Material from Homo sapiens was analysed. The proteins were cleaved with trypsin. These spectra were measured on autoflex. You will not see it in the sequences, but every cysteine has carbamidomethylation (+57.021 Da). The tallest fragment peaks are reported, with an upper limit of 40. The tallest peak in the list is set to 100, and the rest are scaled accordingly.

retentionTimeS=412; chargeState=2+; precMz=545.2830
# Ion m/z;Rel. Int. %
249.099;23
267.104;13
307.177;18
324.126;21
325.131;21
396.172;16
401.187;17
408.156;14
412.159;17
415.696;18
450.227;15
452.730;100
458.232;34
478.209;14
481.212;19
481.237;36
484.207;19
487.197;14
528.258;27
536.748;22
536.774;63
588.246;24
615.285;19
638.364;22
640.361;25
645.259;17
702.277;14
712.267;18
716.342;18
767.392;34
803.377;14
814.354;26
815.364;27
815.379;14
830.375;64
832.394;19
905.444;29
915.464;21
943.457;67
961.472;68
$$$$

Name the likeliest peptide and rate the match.
KGHEYTNIK (0.99)

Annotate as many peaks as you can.
767.392 y6, 452.730 y7++, 961.472 y8, 481.237 y8++, 615.285 b5, 716.342 b6, 830.375 b7, 415.696 b7++, 943.457 b8, 915.464 a8, 536.774 p-NH3++

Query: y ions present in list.
y6, y7 and y8.

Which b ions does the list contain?
b5, b6, b7 and b8.

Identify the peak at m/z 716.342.
The peak at m/z 716.342 comes from b6, that is, the first 6 residues (KGHEYT), charge 1+.

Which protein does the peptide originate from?
Tyrosine-protein phosphatase non-receptor type 11 (PTPN11, Q06124), residues 538 to 546.